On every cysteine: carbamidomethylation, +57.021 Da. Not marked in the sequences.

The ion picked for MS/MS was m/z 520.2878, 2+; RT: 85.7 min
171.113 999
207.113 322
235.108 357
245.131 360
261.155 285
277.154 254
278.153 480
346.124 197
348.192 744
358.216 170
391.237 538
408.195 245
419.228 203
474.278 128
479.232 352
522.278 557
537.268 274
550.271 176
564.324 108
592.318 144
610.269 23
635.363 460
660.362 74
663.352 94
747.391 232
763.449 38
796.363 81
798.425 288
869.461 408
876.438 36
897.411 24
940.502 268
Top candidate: VAAYLMLMK
Estimated probability: 99%
Modified residues: none
Elemental formula: C48H82N10O11S2
Bonds covered: 7 of 8
Protein: Apolipoprotein B-100 (apoba, A0A1S3SQ44)
Peak annotations:
y2 278.15
y3 391.24
y4 522.28
y5 635.36
y6 798.43
y7 869.46
y8 940.50
b2 171.11
internal AY-CO 207.11
internal AY 235.11
internal LM 245.13
internal YL 277.15
internal AYL 348.19
internal LML 358.22
internal YLM 408.20
internal AAYL 419.23
internal AYLM 479.23

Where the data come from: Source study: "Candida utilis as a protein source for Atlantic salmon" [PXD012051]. The material is from Salmo salar. Cleaved with trypsin. Tandem mass spectra were obtained on Q Exactive.